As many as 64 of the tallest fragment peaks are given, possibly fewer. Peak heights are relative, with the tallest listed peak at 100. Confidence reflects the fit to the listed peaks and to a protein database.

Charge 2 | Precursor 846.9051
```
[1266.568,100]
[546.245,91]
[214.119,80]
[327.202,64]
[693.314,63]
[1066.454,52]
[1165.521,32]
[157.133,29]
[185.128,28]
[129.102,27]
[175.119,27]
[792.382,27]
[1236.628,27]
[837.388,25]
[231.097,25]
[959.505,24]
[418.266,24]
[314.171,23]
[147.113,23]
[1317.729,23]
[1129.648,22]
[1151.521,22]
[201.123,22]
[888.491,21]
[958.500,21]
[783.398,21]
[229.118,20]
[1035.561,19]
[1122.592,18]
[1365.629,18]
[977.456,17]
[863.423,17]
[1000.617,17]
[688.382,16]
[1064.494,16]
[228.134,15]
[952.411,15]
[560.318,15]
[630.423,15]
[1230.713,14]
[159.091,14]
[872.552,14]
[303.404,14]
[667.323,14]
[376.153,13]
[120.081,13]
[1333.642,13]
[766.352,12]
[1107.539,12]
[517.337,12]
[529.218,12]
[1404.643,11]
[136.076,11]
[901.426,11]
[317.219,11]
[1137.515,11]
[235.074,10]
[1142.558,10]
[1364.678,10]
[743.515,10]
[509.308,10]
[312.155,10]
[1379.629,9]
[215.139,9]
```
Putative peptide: AIELDSSNAVFPC(cam)NR [confident]
Modified residues: carbamidomethylation on C13
Monoisotopic mass: 1691.7937 Da
Mass error: +1.1 ppm
Intensity explained: 29%
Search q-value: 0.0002
Residues whose order the peaks leave open: A1-I2, L4-D5, P12-C13
Assigned peaks:
* 546.25 = y4
* 693.31 = y5
* 157.13 = a2
* 185.13 = b2
* 175.12 = y1
* 792.38 = y6
* 314.17 = b3
* 1151.52 = y10
* 977.46 = y8
* 863.42 = y7
* 1064.49 = y9
* 120.08 = F immonium
* 529.22 = y4-NH3
* 1404.64 = b13
* 901.43 = b9
* 1379.63 = y12

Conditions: The protein sample was treated with trypsin for digestion. Frag. method: HCD.